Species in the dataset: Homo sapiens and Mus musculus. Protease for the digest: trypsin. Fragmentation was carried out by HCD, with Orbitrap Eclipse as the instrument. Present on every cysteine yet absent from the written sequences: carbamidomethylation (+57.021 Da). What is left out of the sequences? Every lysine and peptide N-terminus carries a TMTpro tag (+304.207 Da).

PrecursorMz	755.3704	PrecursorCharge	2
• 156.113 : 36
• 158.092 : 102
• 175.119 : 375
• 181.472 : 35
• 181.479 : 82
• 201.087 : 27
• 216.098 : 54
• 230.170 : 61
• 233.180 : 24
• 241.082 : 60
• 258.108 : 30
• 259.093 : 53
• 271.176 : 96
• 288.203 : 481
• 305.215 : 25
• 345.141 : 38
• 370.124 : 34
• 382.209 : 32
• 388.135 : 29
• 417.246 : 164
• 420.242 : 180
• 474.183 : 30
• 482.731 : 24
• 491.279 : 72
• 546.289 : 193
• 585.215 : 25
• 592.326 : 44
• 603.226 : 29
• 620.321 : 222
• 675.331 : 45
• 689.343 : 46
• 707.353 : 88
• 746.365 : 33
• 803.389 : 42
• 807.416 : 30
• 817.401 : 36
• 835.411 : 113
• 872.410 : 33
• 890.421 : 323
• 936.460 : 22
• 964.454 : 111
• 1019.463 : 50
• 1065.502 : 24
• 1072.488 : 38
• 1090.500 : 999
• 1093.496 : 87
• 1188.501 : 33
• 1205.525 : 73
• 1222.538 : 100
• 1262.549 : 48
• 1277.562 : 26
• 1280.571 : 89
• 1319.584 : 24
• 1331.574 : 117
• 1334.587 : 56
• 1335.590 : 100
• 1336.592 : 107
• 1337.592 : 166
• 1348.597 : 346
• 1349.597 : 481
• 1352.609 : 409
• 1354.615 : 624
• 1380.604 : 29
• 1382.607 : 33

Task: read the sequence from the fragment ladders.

Charge 2+ and m/z 755.3704 put the neutral mass of the precursor at 1508.726 Da.

y series (read from the C-terminus; start 19.018, water plus a proton):
y1 175.119: +156.101 = R
y2 288.203: +113.084 = L/I
y3 417.246: +129.043 = E
y4 546.289: +129.043 = E
y5 675.331: +129.042 = E
y6 803.389: +128.058 = Q
y7 890.421: +87.032 = S
y8 1019.463: +129.042 = E
y9 1090.500: +71.037 = A
The gap from the last y ion to the whole peptide (MH+) is 419.23, which corresponds to D with the terminal +304.21

Reading from the N-terminal end, the b series starts at a proton (1.007):
b1 420.242: +419.235 = D with the terminal +304.21
b2 491.279: +71.037 = A
b3 620.321: +129.042 = E
b4 707.353: +87.032 = S
b5 835.411: +128.058 = Q
b6 964.454: +129.043 = E
b7 1093.496: +129.042 = E
b8 1222.538: +129.042 = E
Last b ion to MH+ minus water: 269.18 = a gap that may be L/I + R (this step gives no order)

So the match is DAESQEEELR, and its mass works out to 1508.728 Da. The steps do not tell L from I, so the letters chosen there are not shown by the ladders.

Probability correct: 99%
Assignments: y(1)-NH3 = 158.092, y(1) = 175.119, int AE = 201.087, int SQ = 216.098, int EE-H2O = 241.082, int QE = 258.108, int EE = 259.093, y(2)-NH3 = 271.176, y(2) = 288.203, intact tag = 305.215, int ESQ = 345.141, int EEE-H2O = 370.124, int EEE = 388.135, y(3) = 417.246, b(1) = 420.242, int ESQE = 474.183, b(2) = 491.279, y(4) = 546.289, a(3) = 592.326, b(3) = 620.321, y(5) = 675.331, b(4)-H2O = 689.343, b(4) = 707.353, precursor-H2O^2 = 746.365, y(6) = 803.389, a(5) = 807.416, b(5)-H2O = 817.401, b(5) = 835.411, y(7)-H2O = 872.410, y(7) = 890.421, a(6) = 936.460, b(6) = 964.454, y(8) = 1019.463, a(7) = 1065.502, y(9)-H2O = 1072.488, y(9) = 1090.500, b(7) = 1093.496, b(8) = 1222.538